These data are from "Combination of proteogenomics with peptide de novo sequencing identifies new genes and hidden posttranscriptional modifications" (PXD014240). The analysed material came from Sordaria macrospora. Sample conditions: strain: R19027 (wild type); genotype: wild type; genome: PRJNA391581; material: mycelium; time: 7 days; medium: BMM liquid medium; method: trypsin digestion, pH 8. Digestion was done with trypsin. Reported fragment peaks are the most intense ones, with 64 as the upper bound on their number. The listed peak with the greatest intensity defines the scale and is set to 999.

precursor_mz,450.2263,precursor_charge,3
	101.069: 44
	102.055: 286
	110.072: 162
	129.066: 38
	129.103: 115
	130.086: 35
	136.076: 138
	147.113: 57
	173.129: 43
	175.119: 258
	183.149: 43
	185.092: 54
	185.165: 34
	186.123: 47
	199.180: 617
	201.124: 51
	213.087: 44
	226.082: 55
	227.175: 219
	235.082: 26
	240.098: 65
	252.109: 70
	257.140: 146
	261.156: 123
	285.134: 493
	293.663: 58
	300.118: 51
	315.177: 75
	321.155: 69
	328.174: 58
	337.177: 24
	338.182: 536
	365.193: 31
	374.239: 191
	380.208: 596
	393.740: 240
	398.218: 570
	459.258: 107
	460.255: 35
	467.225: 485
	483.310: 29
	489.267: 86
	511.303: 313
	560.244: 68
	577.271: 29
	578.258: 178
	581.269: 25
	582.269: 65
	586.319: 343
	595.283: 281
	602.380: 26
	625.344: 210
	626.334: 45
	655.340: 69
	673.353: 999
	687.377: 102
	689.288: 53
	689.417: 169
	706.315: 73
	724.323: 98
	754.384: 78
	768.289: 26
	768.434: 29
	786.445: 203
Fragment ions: 175.119 = y1, 338.182 = y2, 467.225 = y3, 595.283 = y4, 724.323 = y5, 285.134 = b2, 398.218 = b3, 511.303 = b4, 625.344 = b5, 754.384 = b6, 321.155 = y2-NH3, 577.271 = y4-H2O, 578.258 = y4-NH3, 706.315 = y5-H2O, 380.208 = b3-H2O, 257.140 = a2, 483.310 = a4, 199.180 = int(LL-CO), 227.175 = int(LL), 101.069 = imm Q, 102.055 = imm E, 110.072 = imm H, 136.076 = imm Y
Best match: HFLLNEQEYR (99%)
Chemical formula: C61H89N17O18
Calculated mass: 1347.6571 Da
Cleavages seen: 8 of 9
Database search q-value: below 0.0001
From protein: beta-glucosidase (SMACR_03290, A0A8S9A298)
Protein positions: 250-259
Species: Sordaria macrospora
Measured neutral mass: 1347.657 Da